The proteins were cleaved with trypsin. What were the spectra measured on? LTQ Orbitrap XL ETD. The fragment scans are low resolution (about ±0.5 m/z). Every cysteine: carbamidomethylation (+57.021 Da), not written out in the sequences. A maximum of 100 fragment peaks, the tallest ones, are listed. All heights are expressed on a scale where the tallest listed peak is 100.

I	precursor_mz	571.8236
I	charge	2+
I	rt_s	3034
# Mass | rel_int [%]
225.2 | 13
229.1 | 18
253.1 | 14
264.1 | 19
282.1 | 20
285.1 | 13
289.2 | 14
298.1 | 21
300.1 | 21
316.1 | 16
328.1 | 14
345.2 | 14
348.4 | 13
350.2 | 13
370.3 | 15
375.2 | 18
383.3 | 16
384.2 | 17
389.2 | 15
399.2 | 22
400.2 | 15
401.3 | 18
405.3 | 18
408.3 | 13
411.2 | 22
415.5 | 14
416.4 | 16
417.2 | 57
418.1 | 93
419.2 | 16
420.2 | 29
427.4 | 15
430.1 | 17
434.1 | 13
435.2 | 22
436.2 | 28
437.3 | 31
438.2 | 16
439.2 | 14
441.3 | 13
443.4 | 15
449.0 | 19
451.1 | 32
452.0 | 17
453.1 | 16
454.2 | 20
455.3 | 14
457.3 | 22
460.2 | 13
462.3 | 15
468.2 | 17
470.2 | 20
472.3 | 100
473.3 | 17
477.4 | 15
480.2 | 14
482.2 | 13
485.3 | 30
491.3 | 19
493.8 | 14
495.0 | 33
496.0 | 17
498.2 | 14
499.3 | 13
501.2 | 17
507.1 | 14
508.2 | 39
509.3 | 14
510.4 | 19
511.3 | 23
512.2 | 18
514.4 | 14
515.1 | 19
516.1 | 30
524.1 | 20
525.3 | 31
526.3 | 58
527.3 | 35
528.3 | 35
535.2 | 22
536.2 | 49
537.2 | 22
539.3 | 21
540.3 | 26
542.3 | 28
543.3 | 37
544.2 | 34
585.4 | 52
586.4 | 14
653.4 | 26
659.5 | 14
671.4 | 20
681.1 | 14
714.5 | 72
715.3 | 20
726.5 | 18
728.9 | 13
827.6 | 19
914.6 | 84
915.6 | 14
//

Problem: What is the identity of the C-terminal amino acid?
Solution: Arginine (R)

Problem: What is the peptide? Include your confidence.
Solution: VESIEIPSLR [99%]

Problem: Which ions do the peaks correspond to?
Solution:
- b2, 229.1
- b3-H2O, 298.1
- b3, 316.1
- y3, 375.2
- a4, 401.3
- b4-H2O, 411.2
- y4, 472.3
- y4 isotope, 473.3
- b5-H2O, 540.3
- y5, 585.4
- y5 isotope, 586.4
- b6-H2O, 653.4
- b6, 671.4
- y6, 714.5
- y6 isotope, 715.3
- y7, 827.6
- y8, 914.6
- y8 isotope, 915.6

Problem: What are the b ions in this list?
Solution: b2, b3 and b6.

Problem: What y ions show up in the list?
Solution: y3, y4, y5, y6, y7 and y8.